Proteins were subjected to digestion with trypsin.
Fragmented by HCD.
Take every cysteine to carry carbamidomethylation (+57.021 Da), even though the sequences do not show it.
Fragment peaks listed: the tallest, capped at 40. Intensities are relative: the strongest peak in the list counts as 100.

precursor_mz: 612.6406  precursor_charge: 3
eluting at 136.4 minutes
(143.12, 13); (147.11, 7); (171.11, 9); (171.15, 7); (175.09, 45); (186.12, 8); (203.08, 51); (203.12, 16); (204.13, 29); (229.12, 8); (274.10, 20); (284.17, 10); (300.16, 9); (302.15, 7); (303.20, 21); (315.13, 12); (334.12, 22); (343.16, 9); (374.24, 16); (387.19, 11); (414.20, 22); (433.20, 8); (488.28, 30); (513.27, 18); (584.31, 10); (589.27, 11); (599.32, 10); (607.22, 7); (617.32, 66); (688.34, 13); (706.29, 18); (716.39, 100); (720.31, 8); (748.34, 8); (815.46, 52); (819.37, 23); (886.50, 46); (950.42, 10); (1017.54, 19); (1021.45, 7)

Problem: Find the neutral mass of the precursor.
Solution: 1834.900 Da. Working: subtract the proton mass 1.00728 from the m/z, then multiply by 3.

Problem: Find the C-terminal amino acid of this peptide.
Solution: Lysine [K].

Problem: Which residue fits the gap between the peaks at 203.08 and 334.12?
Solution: A gap of 131.04 fits methionine (M), residue mass 131.04.

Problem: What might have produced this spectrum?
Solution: AMMVSGELMAVVENAVGK
Match probability: 0.99

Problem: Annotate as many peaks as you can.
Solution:
m/z 147.11: y1
m/z 204.13: y2
m/z 303.20: y3
m/z 374.24: y4
m/z 488.28: y5
m/z 617.32: y6
m/z 716.39: y7
m/z 815.46: y8
m/z 886.50: y9
m/z 1017.54: y10
m/z 203.08: b2
m/z 334.12: b3
m/z 433.20: b4
m/z 706.29: b7
m/z 819.37: b8
m/z 950.42: b9
m/z 1021.45: b10
m/z 186.12: y2-H2O
m/z 599.32: y6-H2O
m/z 175.09: a2
m/z 143.12: AV-CO internal
m/z 171.11: AV internal
m/z 229.12: VE internal
m/z 274.10: SGE internal
m/z 300.16: GEL internal
m/z 302.15: MAV internal
m/z 315.13: ENA internal
m/z 343.16: VEN internal
m/z 387.19: SGEL internal
m/z 414.20: VENA internal

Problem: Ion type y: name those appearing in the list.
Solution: y1, y2, y3, y4, y5, y6, y7, y8, y9 and y10.

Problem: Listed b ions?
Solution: b2, b3, b4, b7, b8, b9 and b10.

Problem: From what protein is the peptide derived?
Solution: Histidine ammonia-lyase (B9G79_05545, A0A1Z3N6K1, Bdellovibrio bacteriovorus), residues 491 to 508.

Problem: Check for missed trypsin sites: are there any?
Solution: Zero missed sites.